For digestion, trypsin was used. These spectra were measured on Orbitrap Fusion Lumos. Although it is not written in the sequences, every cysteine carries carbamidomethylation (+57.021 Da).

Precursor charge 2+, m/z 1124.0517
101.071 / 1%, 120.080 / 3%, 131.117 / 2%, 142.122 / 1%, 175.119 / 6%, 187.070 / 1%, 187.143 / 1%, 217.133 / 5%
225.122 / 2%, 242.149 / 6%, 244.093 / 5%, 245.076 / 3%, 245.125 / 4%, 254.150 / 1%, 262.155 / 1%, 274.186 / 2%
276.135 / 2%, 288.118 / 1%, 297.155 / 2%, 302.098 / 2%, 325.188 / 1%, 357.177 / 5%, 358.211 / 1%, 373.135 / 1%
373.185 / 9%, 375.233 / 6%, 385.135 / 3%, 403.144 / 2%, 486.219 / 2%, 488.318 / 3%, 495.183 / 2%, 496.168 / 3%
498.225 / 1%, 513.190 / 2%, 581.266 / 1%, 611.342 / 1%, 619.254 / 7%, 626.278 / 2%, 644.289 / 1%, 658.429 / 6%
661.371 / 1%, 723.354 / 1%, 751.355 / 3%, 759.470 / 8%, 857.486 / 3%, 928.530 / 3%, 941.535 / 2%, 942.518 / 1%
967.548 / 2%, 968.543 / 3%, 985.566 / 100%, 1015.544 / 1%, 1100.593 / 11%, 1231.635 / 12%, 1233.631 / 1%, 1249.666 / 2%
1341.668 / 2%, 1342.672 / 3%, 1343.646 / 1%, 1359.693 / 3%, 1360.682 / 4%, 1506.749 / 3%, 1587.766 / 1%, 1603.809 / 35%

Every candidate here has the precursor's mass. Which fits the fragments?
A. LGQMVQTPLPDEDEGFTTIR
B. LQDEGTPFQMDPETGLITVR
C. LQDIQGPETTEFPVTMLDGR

Best fit: B

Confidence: 0.99
Fragment ions:
m/z 101.071: immonium Q
m/z 120.080: immonium F
m/z 175.119: y1
m/z 187.070: internal-EG
m/z 225.122: b2-NH3
m/z 242.149: b2
m/z 244.093: internal-QD
m/z 245.076: internal-DE
m/z 274.186: y2
m/z 276.135: internal-FQ
m/z 288.118: internal-EGT
m/z 302.098: internal-DEG
m/z 357.177: b3
m/z 358.211: y3-NH3
m/z 373.135: internal-QDE
m/z 373.185: internal-PFQ
m/z 375.233: y3
m/z 403.144: internal-DEGT
m/z 486.219: b4
m/z 488.318: y4
m/z 611.342: internal-PETGLI
m/z 619.254: internal-PFQMD
m/z 626.278: b6-H2O
m/z 644.289: b6
m/z 658.429: y6
m/z 759.470: y7
m/z 967.548: y9-H2O
m/z 968.543: y9-NH3
m/z 985.566: y9
m/z 1100.593: y10
m/z 1231.635: y11
m/z 1341.668: y12-H2O
m/z 1342.672: y12-NH3
m/z 1359.693: y12
m/z 1506.749: y13
m/z 1603.809: y14